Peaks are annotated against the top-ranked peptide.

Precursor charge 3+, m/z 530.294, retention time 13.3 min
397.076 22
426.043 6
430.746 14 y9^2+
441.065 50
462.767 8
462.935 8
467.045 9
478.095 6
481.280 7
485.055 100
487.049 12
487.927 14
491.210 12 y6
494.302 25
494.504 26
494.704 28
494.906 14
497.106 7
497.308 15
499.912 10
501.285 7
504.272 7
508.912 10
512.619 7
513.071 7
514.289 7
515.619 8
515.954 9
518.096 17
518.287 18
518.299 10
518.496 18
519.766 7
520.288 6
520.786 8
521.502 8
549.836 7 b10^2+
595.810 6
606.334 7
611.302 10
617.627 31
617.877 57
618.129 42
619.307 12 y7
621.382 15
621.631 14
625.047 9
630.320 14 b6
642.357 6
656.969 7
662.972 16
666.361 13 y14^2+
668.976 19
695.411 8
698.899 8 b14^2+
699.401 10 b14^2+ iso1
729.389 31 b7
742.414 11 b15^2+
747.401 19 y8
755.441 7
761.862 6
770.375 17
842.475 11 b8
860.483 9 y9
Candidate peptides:
- TRPSSTVIKKPSGGSS 0.99
PTMs: none
Molecular formula: C66H117N21O24
Monoisotopic mass: 1587.8580 Da
Intensity explained: 18%
Bonds covered: 8 of 15
Observed mass: 1587.860 Da
Residues the ladder does not order: T1-R2, P3-T6, P11-G14

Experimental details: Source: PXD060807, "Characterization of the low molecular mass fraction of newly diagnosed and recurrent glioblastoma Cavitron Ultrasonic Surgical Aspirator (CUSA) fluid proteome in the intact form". Sample species: Homo sapiens. Recorded for this sample: material: CUSA fluid from tumor core; clinical group: newly diagnosed glioblastoma; extract: <10 kDa filtrate, intact peptides (FASP); pooling: pooled across patients. No protease was added before measurement. MS/MS acquired on LTQ Orbitrap Elite.